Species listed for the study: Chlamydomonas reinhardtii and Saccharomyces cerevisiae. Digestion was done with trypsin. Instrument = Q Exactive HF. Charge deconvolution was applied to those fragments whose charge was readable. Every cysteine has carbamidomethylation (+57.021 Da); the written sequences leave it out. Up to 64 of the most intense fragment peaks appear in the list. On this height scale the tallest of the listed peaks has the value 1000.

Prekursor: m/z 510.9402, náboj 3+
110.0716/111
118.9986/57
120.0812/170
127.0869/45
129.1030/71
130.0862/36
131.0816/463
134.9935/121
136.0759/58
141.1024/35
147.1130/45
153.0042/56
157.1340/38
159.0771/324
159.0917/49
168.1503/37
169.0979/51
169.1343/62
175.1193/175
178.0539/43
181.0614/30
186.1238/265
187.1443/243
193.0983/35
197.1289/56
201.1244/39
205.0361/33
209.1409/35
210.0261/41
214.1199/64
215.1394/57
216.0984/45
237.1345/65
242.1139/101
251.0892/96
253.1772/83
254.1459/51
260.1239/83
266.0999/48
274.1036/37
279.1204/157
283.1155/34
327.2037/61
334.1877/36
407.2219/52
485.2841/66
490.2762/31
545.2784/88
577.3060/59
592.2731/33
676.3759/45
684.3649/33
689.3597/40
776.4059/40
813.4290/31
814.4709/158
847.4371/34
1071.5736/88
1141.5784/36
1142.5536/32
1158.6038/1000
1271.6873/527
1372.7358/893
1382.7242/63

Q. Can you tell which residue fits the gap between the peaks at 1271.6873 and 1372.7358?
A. Delta = 101.0485; match: threonine (T) (residue mass 101.0477).

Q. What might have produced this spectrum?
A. SATLSQEIRPICR, probability 0.99

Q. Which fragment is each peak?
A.
131.08 → a(2)
159.08 → b(2)
175.12 → y(1)
187.14 → internal TL-CO
197.13 → internal TL-H2O
201.12 → internal LS
215.14 → internal TL
216.10 → internal SQ
242.11 → b(3)-H2O
260.12 → b(3)
684.36 → y(5)-NH3
814.47 → y(6)
1071.57 → y(8)
1141.58 → y(9)-NH3
1158.60 → y(9)
1271.69 → y(10)
1372.74 → y(11)

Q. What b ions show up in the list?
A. b2 and b3.

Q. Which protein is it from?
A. ATP-dependent RNA helicase SUB2 (SUB2, Q07478, Saccharomyces cerevisiae), residues 247 to 259.